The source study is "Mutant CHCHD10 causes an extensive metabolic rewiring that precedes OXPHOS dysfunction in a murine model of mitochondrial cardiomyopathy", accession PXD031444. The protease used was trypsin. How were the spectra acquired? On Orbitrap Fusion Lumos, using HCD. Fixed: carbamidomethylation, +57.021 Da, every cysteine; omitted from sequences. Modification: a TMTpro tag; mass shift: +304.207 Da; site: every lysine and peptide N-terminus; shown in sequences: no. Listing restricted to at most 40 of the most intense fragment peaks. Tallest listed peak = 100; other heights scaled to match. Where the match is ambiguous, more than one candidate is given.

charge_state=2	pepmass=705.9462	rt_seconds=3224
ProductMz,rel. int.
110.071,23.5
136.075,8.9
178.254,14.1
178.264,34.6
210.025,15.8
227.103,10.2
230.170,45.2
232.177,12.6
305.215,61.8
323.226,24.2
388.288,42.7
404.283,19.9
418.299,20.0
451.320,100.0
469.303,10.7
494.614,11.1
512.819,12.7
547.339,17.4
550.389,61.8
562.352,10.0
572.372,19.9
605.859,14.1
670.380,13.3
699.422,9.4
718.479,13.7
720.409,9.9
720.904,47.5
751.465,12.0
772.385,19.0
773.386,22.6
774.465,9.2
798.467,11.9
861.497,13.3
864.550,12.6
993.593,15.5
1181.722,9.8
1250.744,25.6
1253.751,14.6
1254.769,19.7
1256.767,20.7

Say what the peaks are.
y1 +K (451.320), y2 +V (550.389), y4 +NS (751.465), y5 +L (864.550), y6 +E (993.593), b1 +I (418.299), b2 +E (547.339), b4 +LN (774.465), b5 +S (861.497), intact tag (305.215)

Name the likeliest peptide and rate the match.
IELNSVK
Conf.: 99%

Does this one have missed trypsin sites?
Count: 0.

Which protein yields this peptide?
Early endosome antigen 1 (Eea1, Q8BL66), residues 931 to 937.

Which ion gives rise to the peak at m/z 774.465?
That peak, m/z 774.465, is b4: the first 4 residues (IELN), charge 1+.